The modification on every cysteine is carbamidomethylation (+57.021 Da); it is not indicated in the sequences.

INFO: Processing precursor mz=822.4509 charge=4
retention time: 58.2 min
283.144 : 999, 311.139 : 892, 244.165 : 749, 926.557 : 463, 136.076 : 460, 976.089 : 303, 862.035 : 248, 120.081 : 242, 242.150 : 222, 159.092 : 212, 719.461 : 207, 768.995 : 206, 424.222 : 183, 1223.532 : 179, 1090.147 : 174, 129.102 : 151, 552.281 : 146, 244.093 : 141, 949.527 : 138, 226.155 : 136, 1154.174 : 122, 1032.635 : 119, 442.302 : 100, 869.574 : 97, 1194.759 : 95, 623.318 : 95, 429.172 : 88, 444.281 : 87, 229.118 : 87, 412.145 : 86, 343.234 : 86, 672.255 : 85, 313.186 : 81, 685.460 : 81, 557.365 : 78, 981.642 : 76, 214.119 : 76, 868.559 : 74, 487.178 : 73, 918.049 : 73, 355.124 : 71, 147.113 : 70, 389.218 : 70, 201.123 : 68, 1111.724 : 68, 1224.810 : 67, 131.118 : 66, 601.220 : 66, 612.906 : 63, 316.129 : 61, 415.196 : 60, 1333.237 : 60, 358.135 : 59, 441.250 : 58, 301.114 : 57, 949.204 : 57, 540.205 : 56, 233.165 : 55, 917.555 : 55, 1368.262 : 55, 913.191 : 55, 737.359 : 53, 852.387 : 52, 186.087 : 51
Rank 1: YFLQANDQQDLVEWVNVLNKAIKITVPK
Estimated confidence: 99%
Runners-up: none in contention
Organism: Homo sapiens
Residues the ladder does not order: Y1-F2, N16-V17, N19-K20, A21-I22
Fragment annotation:
* 283.144 = a2
* 311.139 = b2
* 244.165 = y2
* 926.557 = y16^2
* 136.076 = immonium Y
* 976.089 = y17^2
* 862.035 = y15^2
* 120.081 = immonium F
* 242.150 = internal LQ
* 159.092 = immonium W
* 719.461 = y13^2
* 768.995 = y14^2
* 424.222 = b3
* 1223.532 = b10
* 1090.147 = y19^2
* 129.102 = y1-18
* 552.281 = b4
* 244.093 = internal DQ
* 226.155 = y2-18
* 1154.174 = y20^2
* 1032.635 = y18^2
* 442.302 = internal KITV
* 869.574 = y8
* 623.318 = b5
* 429.172 = internal QAND
* 444.281 = y4
* 229.118 = internal DL
* 343.234 = y3
* 313.186 = internal LQA
* 685.460 = y6
* 557.365 = y5
* 214.119 = internal VN
* 487.178 = internal DQQD
* 918.049 = y16-17^2
* 147.113 = y1
* 389.218 = internal FLQ
* 201.123 = internal TV
* 1111.724 = y10
* 1224.810 = y11
* 612.906 = y11^2
* 316.129 = internal EW
* 415.196 = internal VEW
* 358.135 = internal NDQ
* 301.114 = internal AND
* 917.555 = y16-18^2
* 1368.262 = y24^2
* 737.359 = b6
* 852.387 = b7
* 186.087 = internal AN

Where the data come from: Source species: Homo sapiens. Proteolytic enzyme: trypsin. These are HCD spectra.